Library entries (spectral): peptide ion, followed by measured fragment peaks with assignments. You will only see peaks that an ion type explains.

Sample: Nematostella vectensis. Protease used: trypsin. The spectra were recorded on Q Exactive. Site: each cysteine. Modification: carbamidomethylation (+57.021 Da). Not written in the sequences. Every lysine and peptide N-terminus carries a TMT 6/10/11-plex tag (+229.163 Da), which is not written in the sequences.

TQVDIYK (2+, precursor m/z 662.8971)
230.169:100.00 (intact tag)|673.368:98.19 (b4)|652.421:56.10 (y3)|539.337:42.57 (y2)|459.275:41.46 (b2)|
376.274:41.31 (y1)|767.447:33.02 (y4)|331.216:32.67 (b1)|786.452:29.63 (b5)|866.515:19.29 (y5)|
558.343:18.03 (b3)|949.516:16.62 (b6)|994.573:16.37 (y6)|303.221:14.88 (a1)|530.348:11.26 (a3)|
431.280:7.99 (a2)|441.264:4.89 (b2-H2O)|136.075:3.91 (imm Y)|758.457:3.71 (a5)|655.354:2.87 (b4-H2O)|
976.563:2.63 (y6-H2O)|343.160:2.61 (int. QVD)
Confidence: 99%

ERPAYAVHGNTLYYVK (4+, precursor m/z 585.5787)
1407.729:100.00 (b11-H2O)|1324.692:75.68 (b10)|376.274:63.72 (y1)|136.075:62.26 (imm Y)|110.071:61.96 (imm H)|
1016.569:57.67 (b7)|638.405:48.78 (y3)|1153.627:44.78 (b8)|801.468:38.72 (y4)|1210.649:36.11 (b9)|
1296.697:29.37 (a10)|1425.739:27.00 (b11)|230.169:23.86 (intact tag)|988.574:22.66 (a7)|1397.744:18.85 (a11)|
917.502:13.65 (b6)|299.138:10.86 (int. YY-CO)|1125.632:10.81 (a8)|255.108:6.35 (int. GNT-H2O)|515.312:5.31 (b2)|
1510.827:5.31 (a12)|889.505:4.39 (a6)|327.133:4.33 (int. YY)|1538.820:4.07 (b12)|1520.808:3.41 (b12-H2O)|
195.087:3.05 (int. HG)|914.551:3.00 (y5)|309.129:2.49 (int. HGN)|1182.656:2.47 (a9)|1306.682:2.42 (b10-H2O)|
846.466:2.31 (b5)|273.119:2.25 (int. GNT)
Confidence: 99%